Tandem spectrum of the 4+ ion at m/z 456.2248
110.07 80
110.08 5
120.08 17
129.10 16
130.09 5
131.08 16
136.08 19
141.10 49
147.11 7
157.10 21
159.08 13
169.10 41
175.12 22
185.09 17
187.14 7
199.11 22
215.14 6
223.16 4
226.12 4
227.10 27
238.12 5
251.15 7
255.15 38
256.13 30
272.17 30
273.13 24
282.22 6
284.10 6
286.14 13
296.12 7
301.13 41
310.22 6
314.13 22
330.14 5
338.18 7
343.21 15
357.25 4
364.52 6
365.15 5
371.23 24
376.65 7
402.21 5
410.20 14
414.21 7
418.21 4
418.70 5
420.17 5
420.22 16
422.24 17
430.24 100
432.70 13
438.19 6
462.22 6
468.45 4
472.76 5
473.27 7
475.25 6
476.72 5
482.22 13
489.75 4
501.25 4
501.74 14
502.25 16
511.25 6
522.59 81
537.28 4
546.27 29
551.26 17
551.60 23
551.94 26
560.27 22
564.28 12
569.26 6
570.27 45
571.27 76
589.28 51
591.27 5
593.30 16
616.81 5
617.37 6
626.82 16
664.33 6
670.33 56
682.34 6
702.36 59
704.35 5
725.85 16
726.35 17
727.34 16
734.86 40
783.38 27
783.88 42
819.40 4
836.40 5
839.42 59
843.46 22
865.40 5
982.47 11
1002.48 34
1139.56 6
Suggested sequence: PASPESLHYHLC(+57.02)SAPR (prob. 0.99)
PTMs: carbamidomethylation on C12 | Monoisotopic mass: 1820.8628 Da | Precursor mass error: +4.0 ppm | Share of listed intensity explained: 37% | Source protein: Carbohydrate sulfotransferase 14 (CHST14, Q8NCH0) | Residues the ladder does not order: P1-A2, P4-E5
Peak assignments: 110.07: Imm-H, 136.08: Imm-Y, 141.10: a2, 169.10: b2, 175.12: y1, 238.12: b3-18, 255.15: y2-17, 256.13: b3, 272.17: y2, 296.12: int SPE-18, 314.13: int SPE, 338.18: int SLH, 343.21: y3, 410.20: b8^2, 414.21: int LHY, 430.24: y4, 438.19: int HYH, 482.22: b5, 501.25: int SLHY, 502.25: y8^2, 551.94: y14^3, 560.27: b10^2, 564.28: int PESLH, 569.26: b6, 616.81: b11^2, 664.33: b7-18, 682.34: b7, 726.35: y12-18^2, 727.34: int PESLHY, 783.88: y13^2, 819.40: b8, 982.47: b9

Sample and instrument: Taxonomy: Homo sapiens. Protease used: trypsin. Which fragmentation method? HCD.